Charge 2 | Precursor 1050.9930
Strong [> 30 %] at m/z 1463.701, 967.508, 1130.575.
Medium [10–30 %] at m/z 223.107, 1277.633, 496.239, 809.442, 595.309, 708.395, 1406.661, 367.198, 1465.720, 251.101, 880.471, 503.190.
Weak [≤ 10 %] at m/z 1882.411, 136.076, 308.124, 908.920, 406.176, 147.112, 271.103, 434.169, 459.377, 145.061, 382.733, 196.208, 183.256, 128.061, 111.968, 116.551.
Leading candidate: SYGSGSVGEFYSATLVEGYK [99%]
Modifications: none
Formula: C95H137N21O33
Calculated mass: 2099.9688 Da
Matched intensity: 83%
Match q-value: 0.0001
Cleavage: one end was not made by the enzyme
Stretches of unproven order: S1-Y2, S4-V7, G18-Y19
Peak assignments:
- 147.112: y_1
- 367.198: y_3
- 496.239: y_4
- 595.309: y_5
- 708.395: y_6
- 809.442: y_7
- 880.471: y_8
- 967.508: y_9
- 1130.575: y_10
- 1277.633: y_11
- 1406.661: y_12
- 1463.701: y_13
- 251.101: b_2
- 308.124: b_3
- 434.169: b_5-H2O
- 223.107: a_2
- 145.061: int. GS
- 136.076: Y immonium

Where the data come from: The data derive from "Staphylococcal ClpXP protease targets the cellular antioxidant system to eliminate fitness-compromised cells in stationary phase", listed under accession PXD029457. Taxon: Staphylococcus aureus. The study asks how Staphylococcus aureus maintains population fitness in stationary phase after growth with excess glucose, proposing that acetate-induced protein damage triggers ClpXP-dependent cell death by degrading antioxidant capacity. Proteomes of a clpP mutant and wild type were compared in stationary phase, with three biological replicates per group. Enzyme: trypsin. MS used: Orbitrap Fusion Lumos.